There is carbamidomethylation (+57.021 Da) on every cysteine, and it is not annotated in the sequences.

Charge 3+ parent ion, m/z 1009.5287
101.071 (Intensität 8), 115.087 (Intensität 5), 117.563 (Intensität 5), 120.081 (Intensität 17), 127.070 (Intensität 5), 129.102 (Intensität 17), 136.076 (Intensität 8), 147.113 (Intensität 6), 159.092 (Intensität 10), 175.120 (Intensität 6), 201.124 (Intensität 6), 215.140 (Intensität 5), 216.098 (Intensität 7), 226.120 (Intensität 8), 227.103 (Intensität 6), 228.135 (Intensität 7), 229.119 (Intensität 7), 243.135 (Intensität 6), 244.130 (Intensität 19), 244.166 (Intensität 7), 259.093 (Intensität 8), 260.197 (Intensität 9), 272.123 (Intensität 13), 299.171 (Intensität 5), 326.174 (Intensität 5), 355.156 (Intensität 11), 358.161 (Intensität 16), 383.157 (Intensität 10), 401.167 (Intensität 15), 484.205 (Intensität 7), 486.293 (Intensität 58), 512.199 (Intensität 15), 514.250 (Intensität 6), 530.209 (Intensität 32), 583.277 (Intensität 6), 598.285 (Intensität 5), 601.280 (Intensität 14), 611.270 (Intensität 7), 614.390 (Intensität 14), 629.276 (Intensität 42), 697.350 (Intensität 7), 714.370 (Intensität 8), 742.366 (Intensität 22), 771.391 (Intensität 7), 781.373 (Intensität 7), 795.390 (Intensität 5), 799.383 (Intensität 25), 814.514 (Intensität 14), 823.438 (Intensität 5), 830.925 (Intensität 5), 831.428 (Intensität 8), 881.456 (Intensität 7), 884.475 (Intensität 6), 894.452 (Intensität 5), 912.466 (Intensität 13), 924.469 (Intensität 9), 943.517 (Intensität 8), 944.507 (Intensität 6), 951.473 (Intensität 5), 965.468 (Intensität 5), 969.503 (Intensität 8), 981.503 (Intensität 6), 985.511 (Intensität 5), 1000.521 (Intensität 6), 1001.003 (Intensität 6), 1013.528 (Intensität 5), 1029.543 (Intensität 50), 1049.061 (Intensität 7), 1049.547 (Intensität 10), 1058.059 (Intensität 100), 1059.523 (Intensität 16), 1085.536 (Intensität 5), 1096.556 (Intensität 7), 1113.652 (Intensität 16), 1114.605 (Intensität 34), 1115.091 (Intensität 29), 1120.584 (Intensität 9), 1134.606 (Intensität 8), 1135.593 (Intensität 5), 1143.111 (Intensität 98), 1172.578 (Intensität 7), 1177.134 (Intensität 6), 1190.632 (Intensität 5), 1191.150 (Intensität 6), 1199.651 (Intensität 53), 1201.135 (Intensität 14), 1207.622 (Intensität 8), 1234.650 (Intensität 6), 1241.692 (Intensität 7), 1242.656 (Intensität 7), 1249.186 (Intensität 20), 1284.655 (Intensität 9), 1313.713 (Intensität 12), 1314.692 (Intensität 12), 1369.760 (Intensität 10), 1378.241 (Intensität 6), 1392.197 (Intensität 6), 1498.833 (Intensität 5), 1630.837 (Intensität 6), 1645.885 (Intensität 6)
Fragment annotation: {"y1 +K": 147.113, "y2 +L": 260.197, "y4 +PE": 486.293, "y5 +K": 614.390, "y7 +SL": 814.514, "y10 +GLE": 1113.652, "y11 +Q": 1241.692, "y12 +Q": 1369.760, "y13 +E": 1498.833, "y14 +F": 1645.885, "y14++": 823.438, "y16++ +SD": 924.469, "y18++ +PL": 1029.543, "y19++ +G": 1058.059, "y20++ +L": 1114.605, "y21++ +G": 1143.111, "y22++ +L": 1199.651, "y23++ +V": 1249.186, "y24++ +E": 1313.713, "y25++ +E": 1378.241, "b3 +N[Deamidated]GV": 272.123, "b4 +E": 401.167, "b5 +E": 530.209, "b6 +V": 629.276, "b7 +L": 742.366, "b8 +G": 799.383, "b9 +L": 912.466, "b10 +G": 969.503, "y1-H2O": 129.102, "y19-H2O++": 1049.061, "y19-NH3++": 1049.547, "y21-NH3++": 1134.606, "y22-H2O++": 1190.632, "y22-NH3++": 1191.150, "b4-H2O": 383.157, "b5-H2O": 512.199, "b6-H2O": 611.270, "b8-H2O": 781.373, "b9-H2O": 894.452, "b10-H2O": 951.473, "a3": 244.130, "a6": 601.280, "a7": 714.370, "a8": 771.391, "a9": 884.475, "int(LS)": 201.124, "int(LE-CO)": 215.140, "int(PE)": 227.103, "int(GLG)": 228.135, "int(VE)": 229.119, "int(LE)": 243.135, "int(EE)": 259.093, "int(QGL)": 299.171, "int(VEE)": 358.161, "imm(Q)": 101.071, "imm(F)": 120.081}
Top hit: N[Deamidated]GVEEVLGLGPLSDFEQQGLESLKPELK
Match probability: 0.99
Modified residues: deamidation on N1; Monoisotopic mass: 3025.5496 Da; Share of listed intensity explained: 74%; Bonds covered: 19 of 27; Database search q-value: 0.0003; Precursor neutral mass: 3025.564 Da; Residues the ladder does not order: N1-V3, P11-L12, S13-D14, G19-E21, S22-L23, P25-E26

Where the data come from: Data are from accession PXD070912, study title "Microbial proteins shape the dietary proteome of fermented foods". Sample details: material: tempeh; extract: SDS lysate, S-Trap tryptic peptides. The sample was digested using trypsin. Instrument used: Orbitrap Exploris 480. Fragmentation used: HCD.